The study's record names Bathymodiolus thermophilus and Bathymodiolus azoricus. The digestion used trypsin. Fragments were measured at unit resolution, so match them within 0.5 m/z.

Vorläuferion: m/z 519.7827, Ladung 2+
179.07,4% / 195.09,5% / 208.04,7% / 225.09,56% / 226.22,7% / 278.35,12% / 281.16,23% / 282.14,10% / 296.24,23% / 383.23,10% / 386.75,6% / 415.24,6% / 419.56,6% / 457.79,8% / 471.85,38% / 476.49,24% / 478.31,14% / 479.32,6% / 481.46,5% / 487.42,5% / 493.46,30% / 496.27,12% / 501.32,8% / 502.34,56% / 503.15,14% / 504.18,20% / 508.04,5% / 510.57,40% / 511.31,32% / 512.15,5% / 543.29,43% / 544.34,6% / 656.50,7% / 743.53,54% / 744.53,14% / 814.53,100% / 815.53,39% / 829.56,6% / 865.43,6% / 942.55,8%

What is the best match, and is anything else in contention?
* SHASIPGIEK (firm, 99%)

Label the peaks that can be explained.
b2 (225.09) | b3-H2O (278.35) | b3 (296.24) | b4 (383.23) | y9^2+ (476.49) | b5-H2O (478.31) | b5-H2O isotope (479.32) | b5 (496.27) | precursor-H2O^2+ (510.57) | y5 (543.29) | y5 isotope (544.34) | y6 (656.50) | y7 (743.53) | y7 isotope (744.53) | y8 (814.53) | y8 isotope (815.53)